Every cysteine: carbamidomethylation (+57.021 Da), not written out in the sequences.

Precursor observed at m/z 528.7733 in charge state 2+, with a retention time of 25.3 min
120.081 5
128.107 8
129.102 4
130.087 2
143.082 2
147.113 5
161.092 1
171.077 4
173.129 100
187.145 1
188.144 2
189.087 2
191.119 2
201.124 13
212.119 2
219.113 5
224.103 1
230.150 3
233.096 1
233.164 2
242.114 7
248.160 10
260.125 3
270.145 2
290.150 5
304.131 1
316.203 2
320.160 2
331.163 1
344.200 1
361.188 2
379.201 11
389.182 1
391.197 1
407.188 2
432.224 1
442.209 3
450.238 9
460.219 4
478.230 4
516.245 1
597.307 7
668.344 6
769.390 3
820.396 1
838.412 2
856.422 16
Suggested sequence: SISTAFAMTK (99%)
Chemical formula: C46H77N11O15S
Monoisotopic mass: 1055.5321 Da
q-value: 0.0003
Precursor neutral mass: 1055.532 Da
Residues whose order the peaks leave open: S1-I2
Peak identities: immonium F (120.081); y(1)-18 (129.102); y(1)-17 (130.087); y(1) (147.113); int. ST-28 (161.092); int. ST-18 (171.077); a(2) (173.129); int. ST (189.087); int. AF-28 (191.119); b(2) (201.124); int. AF (219.113); y(2)-18 (230.150); int. MT (233.096); int. STA-18 (242.114); y(2) (248.160); int. STA (260.125); b(3)-18 (270.145); y(5)-18(2+) (290.150); int. AMT (304.131); int. TAF (320.160); y(3)-18 (361.188); y(3) (379.201); int. TAFA (391.197); y(4)-18 (432.224); y(4) (450.238); y(5) (597.307); y(6) (668.344); y(7) (769.390); y(8)-18 (838.412); y(8) (856.422)

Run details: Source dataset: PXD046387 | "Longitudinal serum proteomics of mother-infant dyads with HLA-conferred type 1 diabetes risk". The biological source of the sample is Homo sapiens. Experimental condition: material: serum; clinical group: HLA-conferred type 1 diabetes risk. Proteins were digested with trypsin. MS2 spectra: HCD, acquired on Q Exactive HF.